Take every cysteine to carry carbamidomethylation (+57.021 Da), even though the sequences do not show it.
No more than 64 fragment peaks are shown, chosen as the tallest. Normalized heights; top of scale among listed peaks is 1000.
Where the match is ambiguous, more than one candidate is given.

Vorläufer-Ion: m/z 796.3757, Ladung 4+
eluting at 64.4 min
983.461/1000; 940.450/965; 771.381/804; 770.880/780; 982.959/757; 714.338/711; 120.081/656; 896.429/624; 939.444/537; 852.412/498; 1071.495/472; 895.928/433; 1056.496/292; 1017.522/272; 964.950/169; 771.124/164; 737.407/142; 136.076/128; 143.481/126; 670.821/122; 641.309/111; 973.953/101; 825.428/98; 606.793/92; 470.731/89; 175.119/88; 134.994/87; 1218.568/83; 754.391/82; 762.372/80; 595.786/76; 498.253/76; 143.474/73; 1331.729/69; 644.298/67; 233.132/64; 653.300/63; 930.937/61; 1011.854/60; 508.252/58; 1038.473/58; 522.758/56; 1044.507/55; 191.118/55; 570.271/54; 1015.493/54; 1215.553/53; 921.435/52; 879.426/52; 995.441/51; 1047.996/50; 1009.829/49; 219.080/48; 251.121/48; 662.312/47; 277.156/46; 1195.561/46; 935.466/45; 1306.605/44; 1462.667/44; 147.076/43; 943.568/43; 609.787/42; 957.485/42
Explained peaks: 175.12 y(1); 737.41 y(6); 606.79 y(10)++; 670.82 y(11)++; 714.34 y(12)++; 770.88 y(13)++; 852.41 y(14)++; 895.93 y(15)++; 939.44 y(16)++; 982.96 y(17)++; 1056.50 y(18)++; 219.08 b(2); 570.27 b(5); 641.31 b(6); 754.39 b(7); 825.43 b(8); 940.45 b(9); 470.73 b(9)++; 1071.50 b(10); 1218.57 b(11); 609.79 b(11)++; 653.30 b(12)++; 995.44 y(8)-NH3; 1195.56 y(10)-NH3; 662.31 y(11)-NH3++; 762.37 y(13)-NH3++; 930.94 y(16)-NH3++; 973.95 y(17)-H2O++; 644.30 b(12)-H2O++; 277.16 int(YL); 120.08 immonium F; 136.08 immonium Y; 771.38 y(13)++ M+1; 896.43 y(15)++ M+1; 983.46 y(17)++ M+1
Match: MSTLHALADMFSSSYLSQSLCDTFASRR, 99%
Modifications: only the fixed ones | Formula: C135H212N38O45S3 | Error: +3.3 ppm | Bond coverage: 17 of 27 | Protein: Condensin complex subunit 1 (dpy-28, Q9U2M1) | Taxon: Caenorhabditis elegans | Precursor neutral mass: 3181.474 Da | Order taken from the database: M1-S2, T3-H5, S19-D22, T23-R27

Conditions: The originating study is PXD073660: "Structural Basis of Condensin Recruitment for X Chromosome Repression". Sampled organism(s): Caenorhabditis elegans. Recorded for this sample: treatment: BS3 cross-linking; dose: 0.5 mM BS3; extract: in-gel trypsin digest of cross-linked bands. Proteins were digested with trypsin. Acquired on Orbitrap Ascend.